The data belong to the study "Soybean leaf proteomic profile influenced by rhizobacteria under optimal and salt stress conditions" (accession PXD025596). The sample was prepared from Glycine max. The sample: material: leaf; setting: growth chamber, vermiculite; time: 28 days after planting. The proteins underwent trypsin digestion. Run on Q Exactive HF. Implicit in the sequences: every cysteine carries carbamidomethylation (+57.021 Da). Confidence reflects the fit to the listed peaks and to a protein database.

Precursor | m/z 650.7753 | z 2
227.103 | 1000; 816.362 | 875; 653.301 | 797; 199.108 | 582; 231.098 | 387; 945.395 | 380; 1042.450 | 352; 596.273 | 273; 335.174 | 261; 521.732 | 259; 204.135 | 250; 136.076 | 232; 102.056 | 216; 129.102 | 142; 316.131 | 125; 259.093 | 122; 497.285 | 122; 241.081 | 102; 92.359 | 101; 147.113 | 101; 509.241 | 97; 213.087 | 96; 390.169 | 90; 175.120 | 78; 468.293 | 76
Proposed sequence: EEPEYGSGYGGR
Estimated probability: 99%
Theoretical neutral mass: 1299.5368 Da; Matched intensity: 81%; Protein match: Uncharacterized protein (GLYMA_13G061100, A0A0R0GW88); Protein's organism: Glycine max; Precursor neutral mass: 1299.536 Da; Order not shown by the fragments: G8-G11
Fragment assignments: 227.10 = int EP | 816.36 = y8+ | 653.30 = y7+ | 199.11 = int EP-CO | 231.10 = a2+ | 945.40 = y9+ | 1042.45 = y10+ | 596.27 = y6+ | 521.73 = y10++ | 136.08 = imm Y | 102.06 = a1+ | 259.09 = b2+ | 241.08 = b2-H2O+ | 509.24 = y5+ | 175.12 = y1+